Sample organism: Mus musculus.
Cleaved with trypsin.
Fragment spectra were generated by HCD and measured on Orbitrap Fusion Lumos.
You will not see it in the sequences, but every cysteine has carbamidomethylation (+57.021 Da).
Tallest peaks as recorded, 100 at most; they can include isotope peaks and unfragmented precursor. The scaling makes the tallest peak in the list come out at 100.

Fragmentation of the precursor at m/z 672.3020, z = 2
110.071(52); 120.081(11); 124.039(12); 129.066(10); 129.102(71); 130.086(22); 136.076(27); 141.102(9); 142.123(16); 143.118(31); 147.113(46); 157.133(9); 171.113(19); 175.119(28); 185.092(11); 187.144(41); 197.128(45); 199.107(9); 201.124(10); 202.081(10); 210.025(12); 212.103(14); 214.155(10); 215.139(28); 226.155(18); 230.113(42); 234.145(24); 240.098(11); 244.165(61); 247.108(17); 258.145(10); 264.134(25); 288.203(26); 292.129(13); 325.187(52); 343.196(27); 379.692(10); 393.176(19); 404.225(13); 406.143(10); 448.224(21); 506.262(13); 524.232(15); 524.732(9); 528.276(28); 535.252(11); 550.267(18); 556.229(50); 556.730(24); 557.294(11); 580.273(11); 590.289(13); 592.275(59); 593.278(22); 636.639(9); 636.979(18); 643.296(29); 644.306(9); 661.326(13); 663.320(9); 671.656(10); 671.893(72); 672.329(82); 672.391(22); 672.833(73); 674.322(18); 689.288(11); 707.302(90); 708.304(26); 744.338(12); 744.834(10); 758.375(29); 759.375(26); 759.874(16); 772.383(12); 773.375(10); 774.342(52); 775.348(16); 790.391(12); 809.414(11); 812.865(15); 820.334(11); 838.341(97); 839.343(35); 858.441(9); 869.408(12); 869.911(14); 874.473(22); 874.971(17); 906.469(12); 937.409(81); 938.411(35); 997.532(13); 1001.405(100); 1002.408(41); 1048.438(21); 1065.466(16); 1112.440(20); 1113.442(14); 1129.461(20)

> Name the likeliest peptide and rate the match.
  LTQYMDGSGM[+15.9949]PK, 99%

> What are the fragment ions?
[(147.113, "y1"), (244.165, "y2"), (448.224, "y4"), (535.252, "y5"), (592.275, "y6"), (707.302, "y7"), (838.341, "y8"), (1001.405, "y9"), (1129.461, "y10"), (215.139, "b2"), (343.196, "b3"), (506.262, "b4"), (129.102, "y1-H2O"), (130.086, "y1-NH3"), (226.155, "y2-H2O"), (528.276, "y6-CH4SO"), (689.288, "y7-H2O"), (774.342, "y8-CH4SO"), (820.334, "y8-H2O"), (937.409, "y9-CH4SO"), (1065.466, "y10-CH4SO"), (1112.440, "y10-NH3"), (556.229, "y10-H2O²⁺"), (197.128, "b2-H2O"), (325.187, "b3-H2O"), (187.144, "a2"), (202.081, "internal-GSG"), (393.176, "internal-TQY"), (136.076, "imm Y"), (556.730, "y10-H2O²⁺ M+1"), (593.278, "y6 M+1"), (708.304, "y7 M+1"), (775.348, "y8-CH4SO M+1"), (839.343, "y8 M+1"), (938.411, "y9-CH4SO M+1"), (1002.408, "y9 M+1"), (1113.442, "y10-NH3 M+1")]

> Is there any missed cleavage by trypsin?
None.

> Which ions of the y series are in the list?
y1, y2, y4, y5, y6, y7, y8, y9 and y10.

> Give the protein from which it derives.
Calcium/calmodulin-dependent protein kinase type II subunit delta (Camk2d, Q6PHZ2), residues 434 to 445.

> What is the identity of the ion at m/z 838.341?
You are looking at y8 at m/z 838.341, which corresponds to the last 8 residues (MDGSGMPK), charge 1+.